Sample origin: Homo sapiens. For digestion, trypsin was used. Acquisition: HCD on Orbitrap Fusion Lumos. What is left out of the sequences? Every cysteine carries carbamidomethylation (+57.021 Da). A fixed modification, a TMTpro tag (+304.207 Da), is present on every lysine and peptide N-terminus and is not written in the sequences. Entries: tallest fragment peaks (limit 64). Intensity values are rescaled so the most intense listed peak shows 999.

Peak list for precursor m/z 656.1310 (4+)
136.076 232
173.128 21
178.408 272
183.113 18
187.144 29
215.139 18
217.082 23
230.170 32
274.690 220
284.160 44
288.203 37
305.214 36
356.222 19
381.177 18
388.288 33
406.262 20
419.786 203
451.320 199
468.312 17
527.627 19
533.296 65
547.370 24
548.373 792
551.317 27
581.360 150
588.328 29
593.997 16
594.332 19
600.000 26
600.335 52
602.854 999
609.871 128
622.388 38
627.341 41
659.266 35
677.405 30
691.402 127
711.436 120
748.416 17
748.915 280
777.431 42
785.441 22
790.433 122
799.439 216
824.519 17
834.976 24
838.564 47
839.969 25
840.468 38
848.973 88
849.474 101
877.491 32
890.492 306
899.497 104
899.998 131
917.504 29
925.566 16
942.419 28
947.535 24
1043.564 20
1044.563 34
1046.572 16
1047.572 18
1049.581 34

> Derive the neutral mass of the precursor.
A neutral mass of 2620.495 Da follows from (m/z − 1.00728) × 4.

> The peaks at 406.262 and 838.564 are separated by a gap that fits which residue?
Between the peaks lies a gap of 432.302, matching lysine (K) with a TMTpro tag, for which the residue mass is 432.302.

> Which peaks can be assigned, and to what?
y1+ +K = 451.320, y2+ +P = 548.373, y2++ = 274.690, y3+ +Y = 711.436, y3++ = 356.222, y4+ +L = 824.519, y5+ +T = 925.566, b1+ +T = 406.262, b2+ +K = 838.564, b2++ = 419.786, b3++ +P = 468.312, b5++ +PE = 581.360, b6++ +G = 609.871, b7++ +Y = 691.402, b8++ +D = 748.915, b9++ +T = 799.439, b10++ +V = 848.973, b11++ +T = 899.497, b9-H2O++ = 790.433, b10-H2O++ = 839.969, b10-NH3++ = 840.468, b11-H2O++ = 890.492, internal-TL-CO = 187.144, internal-TL = 215.139, internal-DT = 217.082, internal-PPEG = 381.177, internal-PPEGYD = 659.266, immonium Y = 136.076, cleaved tag = 305.214, b10++ M+1 = 849.474, b11++ M+1 = 899.998

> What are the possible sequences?
TKPPEGYDTVTLYPK
Match confidence: confident, 99%